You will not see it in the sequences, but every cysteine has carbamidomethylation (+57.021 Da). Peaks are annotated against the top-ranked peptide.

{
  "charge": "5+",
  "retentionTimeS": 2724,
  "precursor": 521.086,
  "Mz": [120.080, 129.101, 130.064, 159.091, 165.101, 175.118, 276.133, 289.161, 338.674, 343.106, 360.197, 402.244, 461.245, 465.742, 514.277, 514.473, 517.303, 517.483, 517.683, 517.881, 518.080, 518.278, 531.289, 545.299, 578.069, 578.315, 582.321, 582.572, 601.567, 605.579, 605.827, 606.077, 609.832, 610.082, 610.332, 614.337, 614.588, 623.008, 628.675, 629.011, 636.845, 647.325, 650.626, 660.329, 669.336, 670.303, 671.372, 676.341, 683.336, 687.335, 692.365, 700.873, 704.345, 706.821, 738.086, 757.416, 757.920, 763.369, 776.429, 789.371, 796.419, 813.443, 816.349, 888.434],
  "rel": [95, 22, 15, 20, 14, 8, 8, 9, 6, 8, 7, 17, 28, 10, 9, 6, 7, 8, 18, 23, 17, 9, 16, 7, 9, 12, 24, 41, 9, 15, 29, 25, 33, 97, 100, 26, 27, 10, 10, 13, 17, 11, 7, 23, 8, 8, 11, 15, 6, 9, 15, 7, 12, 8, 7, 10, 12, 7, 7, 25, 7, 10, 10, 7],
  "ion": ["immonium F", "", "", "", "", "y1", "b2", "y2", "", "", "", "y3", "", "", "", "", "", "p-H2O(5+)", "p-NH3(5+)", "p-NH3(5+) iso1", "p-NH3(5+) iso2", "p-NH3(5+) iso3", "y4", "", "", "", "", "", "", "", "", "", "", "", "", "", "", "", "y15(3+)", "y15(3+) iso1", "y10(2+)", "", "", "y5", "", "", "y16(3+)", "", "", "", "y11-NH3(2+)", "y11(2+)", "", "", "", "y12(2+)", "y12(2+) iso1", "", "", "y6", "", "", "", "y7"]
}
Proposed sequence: FQNSLKELQLQKQKVEEELNR [0.99]
Mods: none
Calculated mass: 2600.3922 Da
Cleavages seen: 13 of 20
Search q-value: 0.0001
Protein's organism: Homo sapiens
Precursor neutral mass: 2600.394 Da
Order not fixed by the main ion series: F1-Q2, N3-L5, E7-Q9, K12-K14

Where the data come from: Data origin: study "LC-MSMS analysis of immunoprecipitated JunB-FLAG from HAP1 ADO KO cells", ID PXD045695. Species sampled: Homo sapiens. The sample: strain: HAP1; material: cells; genotype: ADO knockout, transfected with JUNB-FLAG plasmid; health: chronic myelogenous leukemia derived cell line; treatment: non-targeting control siRNA; dose: 25 nM siRNA; medium: IMDM; extract: JUNB-FLAG immunoprecipitation (Flag-Trap), Arg-C digest. For these measurements the instrument was Orbitrap Eclipse and fragmentation was done by HCD.